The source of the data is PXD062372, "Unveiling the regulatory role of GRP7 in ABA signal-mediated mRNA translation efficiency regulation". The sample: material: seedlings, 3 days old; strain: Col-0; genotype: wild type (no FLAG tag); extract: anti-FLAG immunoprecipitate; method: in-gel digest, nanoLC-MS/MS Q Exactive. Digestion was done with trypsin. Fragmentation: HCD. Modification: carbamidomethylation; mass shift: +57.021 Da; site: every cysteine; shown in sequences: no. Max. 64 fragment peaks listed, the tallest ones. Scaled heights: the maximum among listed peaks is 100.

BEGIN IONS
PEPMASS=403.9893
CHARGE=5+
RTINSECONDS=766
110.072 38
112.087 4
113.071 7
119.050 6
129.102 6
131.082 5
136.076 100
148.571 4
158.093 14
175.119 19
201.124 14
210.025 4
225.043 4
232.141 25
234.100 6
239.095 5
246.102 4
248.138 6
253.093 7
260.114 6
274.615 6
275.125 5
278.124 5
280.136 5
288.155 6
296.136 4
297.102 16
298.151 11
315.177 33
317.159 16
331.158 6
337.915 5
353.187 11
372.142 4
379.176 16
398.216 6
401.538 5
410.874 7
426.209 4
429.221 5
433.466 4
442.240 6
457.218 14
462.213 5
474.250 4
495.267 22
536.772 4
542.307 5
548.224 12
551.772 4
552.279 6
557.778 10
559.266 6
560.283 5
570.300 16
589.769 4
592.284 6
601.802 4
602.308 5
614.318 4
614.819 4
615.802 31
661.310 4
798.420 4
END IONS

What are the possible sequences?
GTHHDIIGRDQYPM(+15.99)M(+15.99)GR - confident

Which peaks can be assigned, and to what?
H immonium	110.072
R-NH3 immonium	112.087
a2	131.082
Y immonium	136.076
b3^2	148.571
y1-NH3	158.093
y1	175.119
y2	232.141
internal-HD	253.093
b5^2	274.615
internal-HH	275.125
b3-H2O	278.124
b3	296.136
y3-CH4SO	315.177
b6^2	331.158
y3	379.176
b11^3	410.874
internal-IGRD	442.240
internal-GRDQ	457.218
y4-CH4SO	462.213
b5	548.224
b10^2	551.772
y5-CH4SO	559.266
b11^2	615.802
b6	661.310

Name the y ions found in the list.
y1, y2 and y3.

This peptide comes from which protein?
Oleosin 18.5 kDa (At4g25140, P29525), residues 7 to 23 (other genes whose proteins hold it: 1).

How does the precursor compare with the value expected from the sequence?
Computed m/z 403.9893, giving 0.0 ppm error.